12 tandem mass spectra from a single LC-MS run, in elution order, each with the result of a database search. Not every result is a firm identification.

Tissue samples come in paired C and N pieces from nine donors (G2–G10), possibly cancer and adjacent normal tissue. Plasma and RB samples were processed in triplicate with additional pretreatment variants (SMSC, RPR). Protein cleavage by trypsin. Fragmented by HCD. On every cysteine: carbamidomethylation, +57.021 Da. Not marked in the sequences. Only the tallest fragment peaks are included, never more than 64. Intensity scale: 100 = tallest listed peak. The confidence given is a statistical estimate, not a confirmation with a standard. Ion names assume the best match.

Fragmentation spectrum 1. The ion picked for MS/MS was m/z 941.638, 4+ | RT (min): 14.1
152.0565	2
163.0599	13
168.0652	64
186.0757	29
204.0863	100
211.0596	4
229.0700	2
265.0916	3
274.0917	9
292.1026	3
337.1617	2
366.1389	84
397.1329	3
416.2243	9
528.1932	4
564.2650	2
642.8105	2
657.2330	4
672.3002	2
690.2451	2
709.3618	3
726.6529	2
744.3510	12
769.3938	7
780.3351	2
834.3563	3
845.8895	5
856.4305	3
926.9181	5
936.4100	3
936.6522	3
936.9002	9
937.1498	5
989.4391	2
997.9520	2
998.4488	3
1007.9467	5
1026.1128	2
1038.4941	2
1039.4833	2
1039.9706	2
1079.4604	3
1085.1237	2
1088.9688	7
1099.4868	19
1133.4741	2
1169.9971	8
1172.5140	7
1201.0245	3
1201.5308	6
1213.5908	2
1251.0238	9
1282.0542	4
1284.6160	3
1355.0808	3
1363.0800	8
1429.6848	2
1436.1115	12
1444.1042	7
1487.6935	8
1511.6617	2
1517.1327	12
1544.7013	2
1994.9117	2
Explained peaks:
mz,ion
416.2243,y(4)
769.3938,y(7)
856.4305,y(8)
1213.5908,y(11)
1544.7013,y(14)
337.1617,b(3)
168.0652,HexNAc-2H2O oxonium
186.0757,HexNAc-H2O oxonium
204.0863,HexNAc oxonium
366.1389,HexHexNAc oxonium
528.1932,Hex2HexNAc oxonium
997.9520,Y0^2+
1099.4868,Y1^2+
1172.5140,Y1+Fuc^2+
1201.0245,Y2^2+
1282.0542,Y3^2+
1363.0800,Y4^2+
1444.1042,Y5^2+
1994.9117,Y0
998.4488,Y0^2+ isotope
1201.5308,Y2^2+ isotope
Likeliest peptide: AQHNDSEQTQSPQQPGSR with an N-glycan of about 1769 Da, composition not settled
Confidence: high, 90%

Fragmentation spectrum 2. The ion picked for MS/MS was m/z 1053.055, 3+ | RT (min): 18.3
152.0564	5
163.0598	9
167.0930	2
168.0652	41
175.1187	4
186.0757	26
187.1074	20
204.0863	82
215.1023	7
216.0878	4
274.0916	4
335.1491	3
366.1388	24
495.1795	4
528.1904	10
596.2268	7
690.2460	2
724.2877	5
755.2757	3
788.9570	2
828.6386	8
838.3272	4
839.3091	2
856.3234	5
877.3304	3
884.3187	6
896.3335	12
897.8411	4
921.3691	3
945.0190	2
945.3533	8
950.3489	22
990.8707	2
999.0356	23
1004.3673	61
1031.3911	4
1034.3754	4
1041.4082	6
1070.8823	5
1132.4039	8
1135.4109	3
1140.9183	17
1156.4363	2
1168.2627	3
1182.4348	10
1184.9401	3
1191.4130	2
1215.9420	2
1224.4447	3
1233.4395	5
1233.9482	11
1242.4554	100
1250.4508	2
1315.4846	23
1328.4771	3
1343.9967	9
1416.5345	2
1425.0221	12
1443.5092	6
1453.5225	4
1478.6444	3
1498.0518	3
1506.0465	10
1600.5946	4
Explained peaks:
mz,ion
175.1187,y(1)
335.1491,y(2)
495.1795,y(3)
596.2268,y(4)
724.2877,y(5)
838.3272,y(6)
1250.4508,y(9)
215.1023,b(2)
690.2460,b(6)
884.3187,b(8)
1031.3911,b(9)
1191.4130,b(10)
1328.4771,b(11)
1443.5092,b(12)
187.1074,a(2)
856.3234,a(8)
168.0652,HexNAc-2H2O oxonium
186.0757,HexNAc-H2O oxonium
204.0863,HexNAc oxonium
366.1388,HexHexNAc oxonium
528.1904,Hex2HexNAc oxonium
828.6386,Y1^3+
877.3304,Y1+Fuc^3+
896.3335,Y2^3+
945.0190,Y2+Fuc^3+
950.3489,Y3^3+
1004.3673,Y4^3+
1140.9183,Y0^2+
1242.4554,Y1^2+
1315.4846,Y1+Fuc^2+
1343.9967,Y2^2+
1425.0221,Y3^2+
1506.0465,Y4^2+
945.3533,Y2+Fuc^3+ isotope
Likeliest peptide: DVECGEGHFCHDN(HexNAc2Hex2Fuc1)QTCCR
Confidence: high, 90%
Formula: C121H185N33O58S4
Backbone bonds with an ion: 12 of 17

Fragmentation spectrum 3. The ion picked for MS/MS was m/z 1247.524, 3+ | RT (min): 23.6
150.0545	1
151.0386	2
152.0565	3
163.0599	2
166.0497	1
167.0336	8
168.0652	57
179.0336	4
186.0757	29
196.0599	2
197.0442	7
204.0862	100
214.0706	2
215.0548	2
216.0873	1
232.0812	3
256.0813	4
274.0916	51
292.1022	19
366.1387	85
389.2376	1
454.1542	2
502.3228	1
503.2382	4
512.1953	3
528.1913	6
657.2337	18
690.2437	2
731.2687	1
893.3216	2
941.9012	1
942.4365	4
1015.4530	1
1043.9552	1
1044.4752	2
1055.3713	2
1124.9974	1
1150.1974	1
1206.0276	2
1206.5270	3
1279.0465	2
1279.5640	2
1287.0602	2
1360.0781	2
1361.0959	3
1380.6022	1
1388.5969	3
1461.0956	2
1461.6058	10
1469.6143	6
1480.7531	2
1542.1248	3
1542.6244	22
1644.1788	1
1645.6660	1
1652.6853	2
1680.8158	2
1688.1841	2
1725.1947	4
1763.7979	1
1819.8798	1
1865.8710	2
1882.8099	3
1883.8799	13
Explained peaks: no assignments
Likeliest peptide: unassigned

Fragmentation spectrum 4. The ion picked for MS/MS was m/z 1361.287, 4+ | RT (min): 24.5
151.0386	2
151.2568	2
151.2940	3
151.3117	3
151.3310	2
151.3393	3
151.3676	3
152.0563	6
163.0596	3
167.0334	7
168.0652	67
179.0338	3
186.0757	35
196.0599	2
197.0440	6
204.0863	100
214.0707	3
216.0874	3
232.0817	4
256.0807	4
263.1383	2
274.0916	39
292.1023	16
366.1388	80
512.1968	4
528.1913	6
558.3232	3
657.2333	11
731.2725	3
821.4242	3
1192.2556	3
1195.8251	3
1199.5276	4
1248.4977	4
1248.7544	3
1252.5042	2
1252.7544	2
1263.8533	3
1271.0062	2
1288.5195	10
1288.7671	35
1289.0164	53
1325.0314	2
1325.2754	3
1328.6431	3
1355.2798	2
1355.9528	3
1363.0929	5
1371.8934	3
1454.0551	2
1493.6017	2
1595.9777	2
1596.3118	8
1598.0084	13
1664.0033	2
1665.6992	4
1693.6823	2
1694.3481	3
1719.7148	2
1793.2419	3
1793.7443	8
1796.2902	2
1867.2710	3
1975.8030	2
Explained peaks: no assignments
Likeliest peptide: no reliable match

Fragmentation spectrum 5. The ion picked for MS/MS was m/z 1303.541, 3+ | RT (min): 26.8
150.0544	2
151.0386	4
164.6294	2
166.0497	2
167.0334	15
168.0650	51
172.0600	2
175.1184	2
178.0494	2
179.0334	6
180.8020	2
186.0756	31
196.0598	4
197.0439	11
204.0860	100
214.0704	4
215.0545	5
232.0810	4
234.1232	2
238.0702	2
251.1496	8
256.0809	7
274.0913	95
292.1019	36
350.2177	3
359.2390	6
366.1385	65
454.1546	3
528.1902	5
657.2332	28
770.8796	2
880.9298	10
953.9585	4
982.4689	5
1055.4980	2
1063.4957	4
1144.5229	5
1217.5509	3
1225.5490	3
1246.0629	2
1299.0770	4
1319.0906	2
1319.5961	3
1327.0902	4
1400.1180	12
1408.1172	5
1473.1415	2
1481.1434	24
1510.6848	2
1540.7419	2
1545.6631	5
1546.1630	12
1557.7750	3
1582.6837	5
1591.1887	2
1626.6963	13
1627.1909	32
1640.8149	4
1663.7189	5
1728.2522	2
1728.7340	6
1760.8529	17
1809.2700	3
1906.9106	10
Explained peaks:
mz,ion
175.1184,y(1)
359.2390,y(3)
251.1496,b(2)
350.2177,b(3)
168.0650,HexNAc-2H2O oxonium
186.0756,HexNAc-H2O oxonium
204.0860,HexNAc oxonium
274.0913,NeuAc-H2O oxonium
292.1019,NeuAc oxonium
366.1385,HexHexNAc oxonium
528.1902,Hex2HexNAc oxonium
657.2332,HexHexNAcNeuAc oxonium
880.9298,Y1^2+
953.9585,Y1+Fuc^2+
982.4689,Y2^2+
1055.4980,Y2+Fuc^2+
1063.4957,Y3^2+
1144.5229,Y4^2+
1225.5490,Y5^2+
1557.7750,Y0
1760.8529,Y1
1906.9106,Y1+Fuc
Likeliest peptide: LHVGNYN(HexNAc4Hex5Fuc1NeuAc2)GTAGDALR
Confidence: high, 90%
Formula: C156H250N28O87
Backbone bonds with an ion: 4 of 14

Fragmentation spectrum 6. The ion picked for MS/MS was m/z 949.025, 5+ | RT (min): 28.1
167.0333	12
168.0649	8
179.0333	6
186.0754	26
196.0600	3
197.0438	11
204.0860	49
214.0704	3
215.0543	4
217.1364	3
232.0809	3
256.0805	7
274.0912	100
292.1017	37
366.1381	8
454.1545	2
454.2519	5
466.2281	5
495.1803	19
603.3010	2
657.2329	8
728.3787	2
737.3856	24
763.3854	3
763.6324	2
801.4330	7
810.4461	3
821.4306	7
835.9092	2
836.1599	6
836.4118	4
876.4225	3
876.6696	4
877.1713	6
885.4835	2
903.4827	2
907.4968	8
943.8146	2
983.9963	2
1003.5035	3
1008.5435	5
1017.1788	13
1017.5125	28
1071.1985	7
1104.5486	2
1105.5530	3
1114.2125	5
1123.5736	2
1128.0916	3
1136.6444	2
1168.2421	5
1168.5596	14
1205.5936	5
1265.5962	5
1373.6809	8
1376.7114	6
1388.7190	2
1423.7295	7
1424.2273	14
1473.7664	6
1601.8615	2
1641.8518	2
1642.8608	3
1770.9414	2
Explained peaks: no assignments
Likeliest peptide: no confident match

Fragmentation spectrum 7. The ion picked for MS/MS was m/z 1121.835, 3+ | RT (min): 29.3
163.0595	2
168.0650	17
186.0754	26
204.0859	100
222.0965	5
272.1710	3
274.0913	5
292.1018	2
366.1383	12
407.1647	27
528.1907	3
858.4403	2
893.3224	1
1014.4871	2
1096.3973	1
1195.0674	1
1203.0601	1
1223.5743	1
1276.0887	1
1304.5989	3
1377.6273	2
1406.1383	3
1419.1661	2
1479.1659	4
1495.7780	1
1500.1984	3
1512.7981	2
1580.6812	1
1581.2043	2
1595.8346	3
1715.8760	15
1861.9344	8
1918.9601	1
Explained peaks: no assignments
Likeliest peptide: unassigned

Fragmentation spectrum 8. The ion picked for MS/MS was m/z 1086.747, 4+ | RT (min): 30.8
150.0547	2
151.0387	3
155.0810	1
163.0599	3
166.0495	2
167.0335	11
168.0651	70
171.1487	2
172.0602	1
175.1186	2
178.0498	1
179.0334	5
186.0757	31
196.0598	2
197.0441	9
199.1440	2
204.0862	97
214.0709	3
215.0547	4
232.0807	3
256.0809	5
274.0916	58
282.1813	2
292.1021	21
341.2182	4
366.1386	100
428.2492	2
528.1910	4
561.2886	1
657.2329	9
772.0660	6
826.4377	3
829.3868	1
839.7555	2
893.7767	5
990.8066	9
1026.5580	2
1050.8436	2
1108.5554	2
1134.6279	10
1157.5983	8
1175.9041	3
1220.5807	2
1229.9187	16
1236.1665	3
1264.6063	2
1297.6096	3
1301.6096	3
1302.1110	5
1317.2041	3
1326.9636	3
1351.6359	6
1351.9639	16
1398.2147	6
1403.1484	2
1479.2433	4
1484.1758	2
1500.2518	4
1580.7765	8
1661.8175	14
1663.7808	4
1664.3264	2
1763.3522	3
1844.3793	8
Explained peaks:
mz,ion
561.2886,y(5)
826.4377,y(7)
1026.5580,y(9)
199.1440,b(2)
428.2492,y(4)-H2O
282.1813,b(3)-H2O
171.1487,a(2)
168.0651,HexNAc-2H2O oxonium
186.0757,HexNAc-H2O oxonium
204.0862,HexNAc oxonium
274.0916,NeuAc-H2O oxonium
292.1021,NeuAc oxonium
366.1386,HexHexNAc oxonium
528.1910,Hex2HexNAc oxonium
657.2329,HexHexNAcNeuAc oxonium
1134.6279,Y1^2+
1236.1665,Y2^2+
1317.2041,Y3^2+
1398.2147,Y4^2+
1479.2433,Y5^2+
Likeliest peptide: VVTVAALGTN(HexNAc5Hex6NeuAc1)ISIHKDEIGK
Confidence: high, 90%
Formula: C178H299N31O92
Backbone bonds with an ion: 4 of 19

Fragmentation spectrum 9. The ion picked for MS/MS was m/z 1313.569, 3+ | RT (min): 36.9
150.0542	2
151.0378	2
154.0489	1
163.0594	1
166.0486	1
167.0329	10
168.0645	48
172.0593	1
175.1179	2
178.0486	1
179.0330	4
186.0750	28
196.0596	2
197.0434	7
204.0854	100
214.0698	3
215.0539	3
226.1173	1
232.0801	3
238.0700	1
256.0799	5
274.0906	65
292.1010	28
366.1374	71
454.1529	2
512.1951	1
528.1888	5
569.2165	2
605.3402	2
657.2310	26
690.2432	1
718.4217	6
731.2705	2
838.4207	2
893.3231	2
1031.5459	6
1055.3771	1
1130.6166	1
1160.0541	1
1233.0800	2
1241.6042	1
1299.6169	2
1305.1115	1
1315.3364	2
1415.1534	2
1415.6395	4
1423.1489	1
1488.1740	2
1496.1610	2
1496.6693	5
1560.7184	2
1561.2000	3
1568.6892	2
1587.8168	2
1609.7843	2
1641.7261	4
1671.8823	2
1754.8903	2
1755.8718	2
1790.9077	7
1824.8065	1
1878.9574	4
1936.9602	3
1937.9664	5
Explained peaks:
mz,ion
175.1179,y(1)
605.3402,y(5)
718.4217,y(6)
1031.5459,y(9)
1130.6166,y(10)
168.0645,HexNAc-2H2O oxonium
186.0750,HexNAc-H2O oxonium
204.0854,HexNAc oxonium
274.0906,NeuAc-H2O oxonium
292.1010,NeuAc oxonium
366.1374,HexHexNAc oxonium
512.1951,HexHexNAcFuc oxonium
528.1888,Hex2HexNAc oxonium
657.2310,HexHexNAcNeuAc oxonium
1587.8168,Y0
1790.9077,Y1
1936.9602,Y1+Fuc
1937.9664,Y1+Fuc isotope
Likeliest peptide: N(HexNAc4Hex5Fuc1NeuAc2)LTEVPTDLPAYVR
Confidence: high, 90%
Formula: C161H260N24O88
Backbone bonds with an ion: 5 of 13

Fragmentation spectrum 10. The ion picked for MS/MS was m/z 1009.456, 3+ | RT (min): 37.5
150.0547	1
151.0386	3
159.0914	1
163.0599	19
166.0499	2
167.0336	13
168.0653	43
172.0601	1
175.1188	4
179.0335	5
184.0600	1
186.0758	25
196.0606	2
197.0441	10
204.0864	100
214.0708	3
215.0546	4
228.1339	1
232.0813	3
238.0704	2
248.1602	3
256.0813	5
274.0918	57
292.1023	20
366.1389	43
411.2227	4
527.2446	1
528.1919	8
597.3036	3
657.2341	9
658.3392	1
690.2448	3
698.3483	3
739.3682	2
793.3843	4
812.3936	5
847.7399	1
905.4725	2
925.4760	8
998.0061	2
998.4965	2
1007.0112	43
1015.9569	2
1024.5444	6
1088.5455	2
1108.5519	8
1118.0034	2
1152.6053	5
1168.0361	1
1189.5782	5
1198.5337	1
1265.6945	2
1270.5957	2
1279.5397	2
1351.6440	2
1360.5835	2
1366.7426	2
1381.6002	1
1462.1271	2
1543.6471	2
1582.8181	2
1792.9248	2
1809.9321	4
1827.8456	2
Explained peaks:
mz,ion
248.1602,y(2)
411.2227,y(3)
597.3036,y(4)
698.3483,y(5)
812.3936,y(6)
925.4760,y(7)
1024.5444,y(8)
1152.6053,y(9)
1265.6945,y(10)
1366.7426,y(11)
1582.8181,y(13)
228.1339,b(2)
658.3392,b(6)
527.2446,b(5)-H2O
168.0653,HexNAc-2H2O oxonium
186.0758,HexNAc-H2O oxonium
204.0864,HexNAc oxonium
366.1389,HexHexNAc oxonium
528.1919,Hex2HexNAc oxonium
739.3682,Y2^3+
793.3843,Y3^3+
905.4725,Y0^2+
1007.0112,Y1^2+
1108.5519,Y2^2+
1189.5782,Y3^2+
1270.5957,Y4^2+
1809.9321,Y0
159.0914,imm W
Likeliest peptide: LNDTTLQVLNTWYTK carrying about 1216 Da of N-glycan of unsettled composition
Confidence: high, 90%

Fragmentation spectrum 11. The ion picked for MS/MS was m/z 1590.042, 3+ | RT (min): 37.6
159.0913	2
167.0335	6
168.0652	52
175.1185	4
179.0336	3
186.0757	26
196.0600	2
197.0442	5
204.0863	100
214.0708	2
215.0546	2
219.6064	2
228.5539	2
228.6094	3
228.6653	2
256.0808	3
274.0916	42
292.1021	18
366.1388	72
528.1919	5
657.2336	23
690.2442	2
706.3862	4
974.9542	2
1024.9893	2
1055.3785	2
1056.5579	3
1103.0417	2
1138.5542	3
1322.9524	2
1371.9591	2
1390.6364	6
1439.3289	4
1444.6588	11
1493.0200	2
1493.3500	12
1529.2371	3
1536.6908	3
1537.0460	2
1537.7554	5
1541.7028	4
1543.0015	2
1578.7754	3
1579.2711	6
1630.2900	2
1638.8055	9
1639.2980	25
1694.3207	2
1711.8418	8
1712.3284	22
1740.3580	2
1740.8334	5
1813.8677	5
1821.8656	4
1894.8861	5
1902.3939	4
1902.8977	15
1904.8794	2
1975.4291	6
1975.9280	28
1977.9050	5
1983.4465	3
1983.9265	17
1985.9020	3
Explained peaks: no assignments
Likeliest peptide: no peptide assigned

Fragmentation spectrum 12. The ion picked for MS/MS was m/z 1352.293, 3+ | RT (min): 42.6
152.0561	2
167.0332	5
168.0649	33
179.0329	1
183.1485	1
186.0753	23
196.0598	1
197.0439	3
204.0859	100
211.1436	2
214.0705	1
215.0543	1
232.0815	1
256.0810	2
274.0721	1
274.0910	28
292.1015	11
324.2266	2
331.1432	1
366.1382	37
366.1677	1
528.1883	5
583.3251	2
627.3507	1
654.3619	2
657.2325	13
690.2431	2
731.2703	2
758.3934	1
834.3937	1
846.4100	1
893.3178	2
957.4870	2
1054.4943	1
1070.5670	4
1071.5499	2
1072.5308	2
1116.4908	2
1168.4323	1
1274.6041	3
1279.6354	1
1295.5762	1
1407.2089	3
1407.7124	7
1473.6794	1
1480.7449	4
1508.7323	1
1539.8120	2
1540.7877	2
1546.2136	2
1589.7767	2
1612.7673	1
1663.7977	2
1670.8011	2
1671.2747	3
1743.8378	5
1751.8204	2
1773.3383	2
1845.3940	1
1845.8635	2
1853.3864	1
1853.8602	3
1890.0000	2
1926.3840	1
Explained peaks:
mz,ion
846.4100,y(8)
627.3507,b(6)
758.3934,b(7)
957.4870,b(9)
1070.5670,b(10)
1539.8120,b(15)
1054.4943,y(10)-NH3
168.0649,HexNAc-2H2O oxonium
186.0753,HexNAc-H2O oxonium
204.0859,HexNAc oxonium
366.1382,HexHexNAc oxonium
528.1883,Hex2HexNAc oxonium
1407.2089,Y1^2+
1508.7323,Y2^2+
1589.7767,Y3^2+
1670.8011,Y4^2+
1751.8204,Y5^2+
183.1485,internal PL-CO
211.1436,internal PL
324.2266,internal PLL
331.1432,internal MQA
583.3251,internal PLLMQ
654.3619,internal PLLMQA
1407.7124,Y1^2+ isotope
Likeliest peptide: MATPLLMQALPMGALPQGPMQNATK carrying about 1445 Da of N-glycan of unsettled composition
Confidence: high, 90%